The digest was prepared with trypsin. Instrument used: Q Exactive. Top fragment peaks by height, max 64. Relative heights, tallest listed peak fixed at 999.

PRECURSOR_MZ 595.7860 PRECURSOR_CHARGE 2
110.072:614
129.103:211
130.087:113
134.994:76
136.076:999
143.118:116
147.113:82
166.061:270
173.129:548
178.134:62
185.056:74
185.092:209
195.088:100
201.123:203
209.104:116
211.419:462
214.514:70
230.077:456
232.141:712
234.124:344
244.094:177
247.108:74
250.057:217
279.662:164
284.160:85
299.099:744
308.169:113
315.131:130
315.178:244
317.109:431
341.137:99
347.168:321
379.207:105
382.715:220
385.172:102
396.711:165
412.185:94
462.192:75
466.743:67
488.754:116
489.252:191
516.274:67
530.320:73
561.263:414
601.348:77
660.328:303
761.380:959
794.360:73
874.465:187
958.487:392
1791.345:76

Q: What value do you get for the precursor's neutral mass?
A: Take the m/z, subtract 1.00728, multiply what remains by 2, and you get 1189.557 Da.

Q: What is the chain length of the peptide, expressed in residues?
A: 11 residues.

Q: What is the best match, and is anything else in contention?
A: DNSITVVDN(+0.98)GR [0.99]

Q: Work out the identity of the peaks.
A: 230.077 is b2 | 232.141 is y2 | 299.099 is b3-H2O | 317.109 is b3 | 347.168 is y3 | 412.185 is b4-H2O | 462.192 is y4 | 561.263 is y5 | 660.328 is y6 | 761.380 is y7 | 874.465 is y8